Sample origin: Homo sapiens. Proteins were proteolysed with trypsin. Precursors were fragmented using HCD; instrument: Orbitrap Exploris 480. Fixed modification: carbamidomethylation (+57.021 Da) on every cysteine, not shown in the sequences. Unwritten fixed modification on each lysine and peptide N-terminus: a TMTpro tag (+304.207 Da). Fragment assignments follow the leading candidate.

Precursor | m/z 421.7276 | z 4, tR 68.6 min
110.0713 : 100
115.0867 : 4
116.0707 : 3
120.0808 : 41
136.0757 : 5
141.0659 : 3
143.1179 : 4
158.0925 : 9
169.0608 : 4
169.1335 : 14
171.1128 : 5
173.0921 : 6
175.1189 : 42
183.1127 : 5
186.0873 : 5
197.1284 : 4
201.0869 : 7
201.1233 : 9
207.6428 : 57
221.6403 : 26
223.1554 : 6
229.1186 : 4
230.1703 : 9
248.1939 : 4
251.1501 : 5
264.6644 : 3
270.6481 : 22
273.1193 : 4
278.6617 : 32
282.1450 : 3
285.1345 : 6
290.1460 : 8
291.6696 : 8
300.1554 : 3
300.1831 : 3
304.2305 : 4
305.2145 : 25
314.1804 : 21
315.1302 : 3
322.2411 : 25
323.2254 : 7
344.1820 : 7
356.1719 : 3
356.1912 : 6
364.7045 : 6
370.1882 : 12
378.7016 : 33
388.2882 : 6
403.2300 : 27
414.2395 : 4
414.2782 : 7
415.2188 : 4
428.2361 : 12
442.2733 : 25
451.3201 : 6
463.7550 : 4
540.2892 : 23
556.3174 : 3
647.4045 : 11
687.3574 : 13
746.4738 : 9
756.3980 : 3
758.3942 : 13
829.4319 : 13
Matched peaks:
175.1189	y1 +R
290.1460	y2 +D
403.2300	y3 +L
540.2892	y4 +H
270.6481	y4^2+
687.3574	y5 +F
344.1820	y5^2+
758.3942	y6 +A
829.4319	y7 +A
415.2188	y7^2+
442.2733	b1 +H
221.6403	b1^2+
556.3174	b2 +N
278.6617	b2^2+
314.1804	b3^2+ +A
756.3980	b4 +E
378.7016	b4^2+
428.2361	b5^2+ +V
463.7550	b6^2+ +A
158.0925	y1-17
273.1193	y2-17
370.1882	b4-17^2+
414.2782	a1
143.1179	internal VA-28
171.1128	internal VA
173.0921	internal AE-28
186.0873	internal NA
201.0869	internal AE
201.1233	internal EV-28
223.1554	internal HL-28
229.1186	internal EV
251.1501	internal HL
282.1450	internal AEV-18
285.1345	internal FH
300.1554	internal AEV
315.1302	internal NAE
356.1719	internal AFH
110.0713	Imm-H
120.0808	Imm-F
305.2145	cleaved tag
Top hit: HNAEVAAFHLDR (confidence 99%)
Modifications: only the fixed ones; Chemical formula: C68[13C]7H115N21[15N]2O21; Calculated monoisotopic mass: 1682.8813 Da; Precursor error: -0.0 ppm; Backbone bonds with an ion: 11 of 11; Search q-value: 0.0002; Protein match: Glycosaminoglycan xylosylkinase (FAM20B, O75063); Residues: 144-155; Taxon: Homo sapiens; Residues the ladder does not order: none